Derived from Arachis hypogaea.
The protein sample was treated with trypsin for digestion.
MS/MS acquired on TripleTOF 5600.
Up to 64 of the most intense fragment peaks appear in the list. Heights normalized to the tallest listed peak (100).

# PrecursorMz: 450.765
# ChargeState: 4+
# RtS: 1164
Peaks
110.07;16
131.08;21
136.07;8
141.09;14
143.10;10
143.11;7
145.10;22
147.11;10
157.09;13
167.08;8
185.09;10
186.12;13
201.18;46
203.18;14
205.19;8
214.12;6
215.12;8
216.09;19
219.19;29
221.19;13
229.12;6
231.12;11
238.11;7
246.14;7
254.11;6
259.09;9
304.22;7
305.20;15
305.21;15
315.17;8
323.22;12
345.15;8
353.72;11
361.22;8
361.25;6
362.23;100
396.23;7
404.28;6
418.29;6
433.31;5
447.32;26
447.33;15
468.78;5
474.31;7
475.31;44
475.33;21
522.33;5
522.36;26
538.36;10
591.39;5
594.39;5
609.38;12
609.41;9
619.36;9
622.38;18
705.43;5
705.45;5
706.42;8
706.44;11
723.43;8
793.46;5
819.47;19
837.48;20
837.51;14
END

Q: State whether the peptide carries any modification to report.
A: Yes. Reportable: an iTRAQ 8-plex tag on the N-terminus and an iTRAQ 8-plex tag on K12.

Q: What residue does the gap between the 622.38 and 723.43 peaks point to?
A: Between the peaks lies a gap of 101.05, matching threonine (T), for which the residue mass is 101.05.

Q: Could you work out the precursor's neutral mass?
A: 1799.031 Da = 4 × (m/z − 1.00728).

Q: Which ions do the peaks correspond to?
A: y2 = 522.36, y3 = 609.38, y3 2+ = 305.20, y4 = 706.44, y4 2+ = 353.72, y5 = 793.46, b1 = 362.23, b3 = 622.38, b4 = 723.43, b5 = 837.48, b4-H2O = 705.43, b5-H2O = 819.47, a2 = 447.32, a3 = 594.39, internal TNV = 315.17

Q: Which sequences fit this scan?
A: [iTRAQ8plex]-GIFTNVASPSAK[iTRAQ8plex]
Probability correct: 99%

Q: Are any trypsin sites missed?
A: None.